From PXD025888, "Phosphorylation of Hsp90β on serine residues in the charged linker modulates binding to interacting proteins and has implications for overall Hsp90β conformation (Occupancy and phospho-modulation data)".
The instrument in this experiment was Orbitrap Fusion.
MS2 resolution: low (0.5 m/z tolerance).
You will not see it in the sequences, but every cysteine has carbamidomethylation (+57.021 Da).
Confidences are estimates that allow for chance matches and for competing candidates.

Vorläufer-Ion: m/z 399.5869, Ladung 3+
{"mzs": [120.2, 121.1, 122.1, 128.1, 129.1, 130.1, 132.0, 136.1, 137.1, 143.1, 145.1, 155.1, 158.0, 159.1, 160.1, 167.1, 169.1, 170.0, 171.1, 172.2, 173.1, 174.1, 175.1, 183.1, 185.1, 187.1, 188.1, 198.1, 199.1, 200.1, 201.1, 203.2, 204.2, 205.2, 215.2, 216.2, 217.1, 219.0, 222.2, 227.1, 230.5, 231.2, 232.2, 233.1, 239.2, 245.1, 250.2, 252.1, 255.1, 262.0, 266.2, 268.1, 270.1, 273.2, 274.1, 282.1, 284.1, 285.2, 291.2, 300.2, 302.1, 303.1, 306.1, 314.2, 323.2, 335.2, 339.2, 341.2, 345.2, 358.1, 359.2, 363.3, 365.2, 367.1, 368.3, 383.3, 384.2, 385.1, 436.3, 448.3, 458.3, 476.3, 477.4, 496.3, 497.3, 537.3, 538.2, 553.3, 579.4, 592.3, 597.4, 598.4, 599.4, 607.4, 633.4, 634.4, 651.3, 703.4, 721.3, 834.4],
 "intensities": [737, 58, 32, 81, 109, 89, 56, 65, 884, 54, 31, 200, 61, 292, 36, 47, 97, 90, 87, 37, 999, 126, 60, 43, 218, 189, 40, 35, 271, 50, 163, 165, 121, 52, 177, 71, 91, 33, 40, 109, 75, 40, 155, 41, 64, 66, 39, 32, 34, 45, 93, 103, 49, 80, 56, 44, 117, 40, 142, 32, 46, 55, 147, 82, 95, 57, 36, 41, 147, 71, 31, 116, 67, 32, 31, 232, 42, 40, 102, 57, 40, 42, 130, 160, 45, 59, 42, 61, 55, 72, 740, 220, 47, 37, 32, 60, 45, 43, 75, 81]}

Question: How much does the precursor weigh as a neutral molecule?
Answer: 1195.739 Da. Working: subtract the proton mass 1.00728 from the m/z, then multiply by 3.

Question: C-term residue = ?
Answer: Lysine, K.

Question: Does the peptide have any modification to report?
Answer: Yes. To report: a heavy SILAC label on K1, a heavy SILAC label on K8 and a heavy SILAC label on K9.

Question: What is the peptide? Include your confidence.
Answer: K[Label:13C(6)15N(2)]ILIEDWK[Label:13C(6)15N(2)]K[Label:13C(6)15N(2)] (0.99)

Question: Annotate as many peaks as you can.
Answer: 137.1 (y1-H2O) | 159.1 (W immonium) | 155.1 (y1) | 232.2 (b2-H2O) | 345.2 (b3-H2O) | 291.2 (y2) | 477.4 (y3) | 363.3 (b3) | 834.4 (y6) | 721.3 (y5) | 592.3 (y4) | 335.2 (a3) | 476.3 (b4) | 222.2 (a2) | 250.2 (b2)

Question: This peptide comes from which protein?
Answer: Glucosidase 2 subunit beta (PRKCSH, P14314), residues 142 to 150.

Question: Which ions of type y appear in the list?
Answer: y1, y2, y3, y4, y5 and y6.

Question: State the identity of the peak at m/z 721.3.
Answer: The ion at m/z 721.3 is y5, corresponding to the last 5 residues (EDWKK), charge 1+.

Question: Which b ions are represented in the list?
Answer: b2, b3 and b4.